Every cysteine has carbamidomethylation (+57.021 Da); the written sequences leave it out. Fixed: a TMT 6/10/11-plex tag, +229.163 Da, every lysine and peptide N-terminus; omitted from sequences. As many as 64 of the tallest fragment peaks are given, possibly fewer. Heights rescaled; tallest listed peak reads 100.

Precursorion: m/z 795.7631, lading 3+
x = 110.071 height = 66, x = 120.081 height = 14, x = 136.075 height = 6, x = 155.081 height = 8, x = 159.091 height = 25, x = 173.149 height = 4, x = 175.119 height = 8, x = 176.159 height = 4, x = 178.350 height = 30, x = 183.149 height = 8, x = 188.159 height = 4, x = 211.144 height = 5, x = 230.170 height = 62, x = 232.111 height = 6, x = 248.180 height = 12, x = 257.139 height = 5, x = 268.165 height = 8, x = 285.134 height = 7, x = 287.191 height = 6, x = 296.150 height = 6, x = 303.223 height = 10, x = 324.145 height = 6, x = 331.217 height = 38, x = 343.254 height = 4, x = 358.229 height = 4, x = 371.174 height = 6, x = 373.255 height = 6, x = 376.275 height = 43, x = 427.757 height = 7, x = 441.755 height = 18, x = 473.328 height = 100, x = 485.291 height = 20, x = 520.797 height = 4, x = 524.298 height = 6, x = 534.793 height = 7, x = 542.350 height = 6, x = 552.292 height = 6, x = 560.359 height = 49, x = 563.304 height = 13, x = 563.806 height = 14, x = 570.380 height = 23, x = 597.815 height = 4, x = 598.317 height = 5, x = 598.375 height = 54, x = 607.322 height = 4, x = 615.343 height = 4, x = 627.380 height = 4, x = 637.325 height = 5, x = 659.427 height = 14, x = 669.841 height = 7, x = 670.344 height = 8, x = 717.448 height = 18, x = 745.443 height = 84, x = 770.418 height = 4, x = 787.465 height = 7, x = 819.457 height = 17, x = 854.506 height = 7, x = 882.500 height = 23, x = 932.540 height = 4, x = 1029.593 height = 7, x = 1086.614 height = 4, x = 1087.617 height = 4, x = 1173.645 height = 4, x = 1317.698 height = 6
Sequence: TPGIFHWGSSGPLCVSPK
Assignment confidence: 99%
Mods: only the fixed ones
Monoisotopic mass: 2384.2717 Da
Mass error: -1.8 ppm
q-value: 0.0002
Interpreted peaks:
  110.071 imm H
  120.081 imm F
  155.081 int PG
  159.091 imm W
  183.149 int PL-28
  211.144 int PL
  230.170 intact tag
  257.139 int FH-28
  268.165 int PGI
  285.134 int FH
  296.150 int HW-28
  303.223 a1
  324.145 int HW
  331.217 b1
  371.174 int PLC
  376.275 y1
  441.755 b6^2
  473.328 y2
  485.291 b3
  534.793 b7^2
  542.350 y3-18
  552.292 int PGIFH
  560.359 y3
  563.304 b8^2
  563.806 b8^2 isotope
  570.380 a4
  597.815 b9-18^2
  598.317 b9-18^2 isotope
  598.375 b4
  659.427 y4
  669.841 b11-18^2
  670.344 b11-18^2 isotope
  717.448 a5
  745.443 b5
  819.457 y5
  854.506 a6
  882.500 b6
  932.540 y6
  1029.593 y7
  1086.614 y8
  1087.617 y8 isotope
  1173.645 y9
  1317.698 y11

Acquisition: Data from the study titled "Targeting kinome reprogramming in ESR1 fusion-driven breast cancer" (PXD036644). The study's record names Homo sapiens and Mus musculus. Recorded for this sample: material: patient-derived xenograft tumor; clinical group: ER-positive breast cancer; fraction: 05. Proteins were proteolysed with trypsin. Acquired on LTQ Orbitrap with HCD.